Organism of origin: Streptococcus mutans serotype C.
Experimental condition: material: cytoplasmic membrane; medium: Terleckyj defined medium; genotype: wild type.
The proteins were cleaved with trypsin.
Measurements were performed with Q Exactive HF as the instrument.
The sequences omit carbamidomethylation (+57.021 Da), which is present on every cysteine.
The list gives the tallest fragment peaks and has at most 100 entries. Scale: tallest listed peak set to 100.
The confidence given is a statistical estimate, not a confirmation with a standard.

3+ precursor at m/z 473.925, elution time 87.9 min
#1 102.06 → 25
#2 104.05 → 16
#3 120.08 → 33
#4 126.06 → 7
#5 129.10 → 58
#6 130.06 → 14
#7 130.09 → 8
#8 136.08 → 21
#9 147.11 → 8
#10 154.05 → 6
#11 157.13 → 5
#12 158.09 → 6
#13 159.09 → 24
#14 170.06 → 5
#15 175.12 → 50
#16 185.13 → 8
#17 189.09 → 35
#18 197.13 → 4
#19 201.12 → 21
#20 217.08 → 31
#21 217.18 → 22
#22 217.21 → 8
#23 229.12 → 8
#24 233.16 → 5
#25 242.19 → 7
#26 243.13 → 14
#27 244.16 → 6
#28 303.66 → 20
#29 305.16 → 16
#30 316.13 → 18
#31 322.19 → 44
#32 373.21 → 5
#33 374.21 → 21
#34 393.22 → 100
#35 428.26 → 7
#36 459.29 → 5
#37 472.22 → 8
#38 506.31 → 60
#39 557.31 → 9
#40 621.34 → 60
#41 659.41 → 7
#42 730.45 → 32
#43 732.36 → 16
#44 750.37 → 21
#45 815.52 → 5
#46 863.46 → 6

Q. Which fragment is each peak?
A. 175.12 -> y1 +R, 322.19 -> y2 +F, 393.22 -> y3 +A, 506.31 -> y4 +L, 621.34 -> y5 +D, 750.37 -> y6 +E, 863.46 -> y7 +L, 242.19 -> b2 +IK, 428.26 -> b3 +W, 557.31 -> b4 +E, 158.09 -> y1-NH3, 305.16 -> y2-NH3, 732.36 -> y6-H2O, 157.13 -> int. LA-CO, 185.13 -> int. LA, 201.12 -> int. DL-CO, 229.12 -> int. DL, 243.13 -> int. EL, 316.13 -> int. WE, 102.06 -> imm E, 120.08 -> imm F, 159.09 -> imm W

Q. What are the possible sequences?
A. IKWELEDLAFR
Probability: 0.98